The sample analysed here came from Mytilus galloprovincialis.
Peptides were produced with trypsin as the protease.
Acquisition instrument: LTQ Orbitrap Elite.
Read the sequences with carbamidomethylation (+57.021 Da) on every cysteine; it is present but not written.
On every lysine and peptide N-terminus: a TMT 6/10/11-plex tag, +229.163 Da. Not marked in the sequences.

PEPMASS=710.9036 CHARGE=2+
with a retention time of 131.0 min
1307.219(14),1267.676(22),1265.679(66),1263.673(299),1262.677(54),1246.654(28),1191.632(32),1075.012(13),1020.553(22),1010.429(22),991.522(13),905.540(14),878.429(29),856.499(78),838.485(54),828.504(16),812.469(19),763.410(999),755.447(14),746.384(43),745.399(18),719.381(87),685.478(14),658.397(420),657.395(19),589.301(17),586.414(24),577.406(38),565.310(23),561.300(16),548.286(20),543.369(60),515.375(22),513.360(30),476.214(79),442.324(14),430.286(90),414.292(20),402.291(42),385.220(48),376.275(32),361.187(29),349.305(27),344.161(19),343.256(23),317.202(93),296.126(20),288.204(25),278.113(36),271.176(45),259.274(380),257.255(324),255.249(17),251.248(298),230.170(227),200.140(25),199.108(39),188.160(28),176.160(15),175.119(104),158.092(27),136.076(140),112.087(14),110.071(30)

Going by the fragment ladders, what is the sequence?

The precursor's neutral mass is 1419.793 Da, given m/z 710.9036 and charge 2+.

Beginning at water plus a proton (19.018), read the y ions from the C-terminus:
y1 175.119: +156.101 = R
y2 288.204: +113.085 = L/I
y4 565.310: +277.106 = maybe N + Y; order not shown
y6 763.410: +198.100 = maybe P + T; order not shown
y7 878.429: +115.019 = D
y8 991.522: +113.093 = L/I
Difference between MH+ and the last y ion: 429.28 = maybe L/I + S, or T + V, after taking off the terminal +229.16; order not shown

Series: b; read from: N-terminus; start: a proton (1.007):
b1 317.202: +316.195 = S with the terminal +229.16
b2 430.286: +113.084 = L/I
b3 543.369: +113.083 = L/I
b4 658.397: +115.028 = D
b5 755.447: +97.050 = P
b6 856.499: +101.052 = T

From these steps alone: SLLDPT[gap 277.106]LR. Read L as L or I.

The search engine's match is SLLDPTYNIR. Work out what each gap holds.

277.106: YN, 277.106 by calculation
Whole peptide: calculated 1419.792 Da, measured 1419.793.

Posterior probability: 0.99
Fragment assignments: {"112.087": "imm. R-NH3", "136.076": "imm. Y", "158.092": "y1-NH3", "175.119": "y1", "199.108": "internal PT", "230.170": "intact tag", "271.176": "y2-NH3", "278.113": "internal YN", "288.204": "y2", "317.202": "b1", "385.220": "y3-NH3", "402.291": "a2", "430.286": "b2", "476.214": "internal PTYN", "515.375": "a3", "543.369": "b3", "548.286": "y4-NH3", "565.310": "y4", "589.301": "internal PTYNI", "658.397": "b4", "745.399": "y6-H2O", "746.384": "y6-NH3", "755.447": "b5", "763.410": "y6", "828.504": "a6", "838.485": "b6-H2O", "856.499": "b6", "878.429": "y7", "991.522": "y8"}